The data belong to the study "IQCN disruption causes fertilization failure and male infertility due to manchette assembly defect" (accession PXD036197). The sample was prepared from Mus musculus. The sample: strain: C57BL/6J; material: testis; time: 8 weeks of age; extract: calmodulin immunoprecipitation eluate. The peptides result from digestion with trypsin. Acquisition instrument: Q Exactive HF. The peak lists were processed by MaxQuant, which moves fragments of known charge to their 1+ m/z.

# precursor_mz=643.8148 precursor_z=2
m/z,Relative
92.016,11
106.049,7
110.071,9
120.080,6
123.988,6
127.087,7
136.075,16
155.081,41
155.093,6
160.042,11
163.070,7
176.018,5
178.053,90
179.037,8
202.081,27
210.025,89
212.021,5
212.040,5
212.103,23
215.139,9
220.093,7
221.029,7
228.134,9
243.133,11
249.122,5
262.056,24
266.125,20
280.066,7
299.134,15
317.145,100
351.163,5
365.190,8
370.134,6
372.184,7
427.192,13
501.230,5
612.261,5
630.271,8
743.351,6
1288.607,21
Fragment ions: 106.049 y1 | 163.070 y2 | 202.081 y3-H2O | 212.103 internal-PGG | 215.139 a2 | 220.093 y3 | 228.134 internal-GGL | 243.133 b2 | 299.134 y4-H2O | 317.145 y4 | 427.192 y5-H2O | 612.261 b7-H2O | 630.271 b7 | 743.351 b8
Match: LEESGGGLVQPGGS (prob. 90%); IEESGGGLVQPGGS (prob. 5%)
These differ only by I and L, which have the same mass.
Mods: none; Calculated mass: 1285.6150 Da; Error: +0.0 ppm; Explained intensity: 36%; Bonds covered: 7 of 13; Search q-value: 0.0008